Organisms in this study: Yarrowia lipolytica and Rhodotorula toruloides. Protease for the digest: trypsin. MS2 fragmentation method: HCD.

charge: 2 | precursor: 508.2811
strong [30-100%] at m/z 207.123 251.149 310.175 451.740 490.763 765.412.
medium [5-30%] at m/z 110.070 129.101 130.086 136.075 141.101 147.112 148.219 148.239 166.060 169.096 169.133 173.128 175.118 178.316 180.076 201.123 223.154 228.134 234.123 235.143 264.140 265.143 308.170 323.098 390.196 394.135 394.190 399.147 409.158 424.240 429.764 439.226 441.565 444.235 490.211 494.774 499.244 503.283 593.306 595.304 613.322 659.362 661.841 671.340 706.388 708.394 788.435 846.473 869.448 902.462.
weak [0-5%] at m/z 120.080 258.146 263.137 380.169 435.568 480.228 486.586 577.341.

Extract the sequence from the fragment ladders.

With a charge of 2+, the precursor at m/z 508.2811 amounts to 1014.548 Da as a neutral molecule.

y ions read from the C-terminal end; the starting point is water plus a proton (19.018):
y1 147.112: +128.094 = K
y2 310.175: +163.063 = Y
y3 439.226: +129.051 = E
y5 595.304: +156.078 = a mass that would fit G + V
y6 708.394: +113.090 = L/I
y7 765.412: +57.018 = G
y8 902.462: +137.050 = H
From the end of the y ladder to the whole peptide (MH+): 113.09 = L/I

b series (read from the N-terminus; start 1.007, a proton):
b2 251.149: +250.142 = a mass that would fit H + L/I
b3 308.170: +57.021 = G
b 577.341: +269.171 = a mass that would fit L/I + R
b 706.388: +129.047 = E
b 869.448: +163.060 = Y
(MH+ - H2O) less the final b ion: 128.10 = K

Putting the steps together: LHGL[gap 156.078]EYK. This is not a full sequence. L is written for L/I.

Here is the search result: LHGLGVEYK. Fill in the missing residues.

156.078 Da is GV, whose residues add up to 156.090.
The peptide's calculated mass is 1014.550 Da.

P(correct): 99%
Marked peaks: 110.070 immonium H, 129.101 y1-18, 130.086 y1-17, 136.075 immonium Y, 147.112 y1, 223.154 a2, 228.134 int GLG, 251.149 b2, 308.170 b3, 310.175 y2, 439.226 y3, 451.740 y8^2, 577.341 b6, 595.304 y5, 706.388 b7, 708.394 y6, 765.412 y7, 869.448 b8, 902.462 y8